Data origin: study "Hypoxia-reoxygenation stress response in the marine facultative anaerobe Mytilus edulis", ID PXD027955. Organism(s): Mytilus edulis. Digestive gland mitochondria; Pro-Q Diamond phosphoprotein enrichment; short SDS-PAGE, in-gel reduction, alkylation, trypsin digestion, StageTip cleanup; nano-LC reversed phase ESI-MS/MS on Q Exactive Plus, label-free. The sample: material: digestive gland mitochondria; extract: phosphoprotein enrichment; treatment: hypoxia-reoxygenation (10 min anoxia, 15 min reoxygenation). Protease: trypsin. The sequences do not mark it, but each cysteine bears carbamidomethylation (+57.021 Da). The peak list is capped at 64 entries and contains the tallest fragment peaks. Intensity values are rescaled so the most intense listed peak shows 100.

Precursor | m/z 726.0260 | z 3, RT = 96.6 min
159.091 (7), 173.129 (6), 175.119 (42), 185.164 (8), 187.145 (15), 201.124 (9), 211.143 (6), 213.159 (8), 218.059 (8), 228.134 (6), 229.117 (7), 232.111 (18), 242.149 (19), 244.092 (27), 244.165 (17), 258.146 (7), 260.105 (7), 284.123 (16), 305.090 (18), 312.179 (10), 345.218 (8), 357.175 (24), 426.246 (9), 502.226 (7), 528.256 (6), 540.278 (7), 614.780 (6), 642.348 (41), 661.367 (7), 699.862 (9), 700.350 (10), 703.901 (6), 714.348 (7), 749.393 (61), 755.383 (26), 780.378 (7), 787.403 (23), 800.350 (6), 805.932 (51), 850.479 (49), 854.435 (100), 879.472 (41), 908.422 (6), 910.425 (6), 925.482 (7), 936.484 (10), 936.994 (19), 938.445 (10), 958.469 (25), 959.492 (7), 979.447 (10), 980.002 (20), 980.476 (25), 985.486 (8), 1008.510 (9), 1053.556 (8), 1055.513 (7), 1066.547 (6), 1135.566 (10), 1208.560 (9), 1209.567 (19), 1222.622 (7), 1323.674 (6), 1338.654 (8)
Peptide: CGSNFIVDNYRPPVPLGDR
Reliability: 0.99
Modifications: only the fixed ones
Intensity explained: 38%
Bond coverage: 10 of 18
Protein: Carbonic anhydrase (MEDL_57144, A0A8S3URW3)
Position in protein: 230-248
Neutral mass: 2175.056 Da
Assignments: 749.393 -> y13++, 805.932 -> y14++, 850.479 -> y8, 175.119 -> y1, 879.472 -> y15++, 642.348 -> y11++, 980.002 -> y17++, 936.994 -> y16++ isotope, 305.090 -> b3, 936.484 -> y16++, 1008.510 -> y18++, 699.862 -> y12++, 218.059 -> b2, 540.278 -> y5-NH3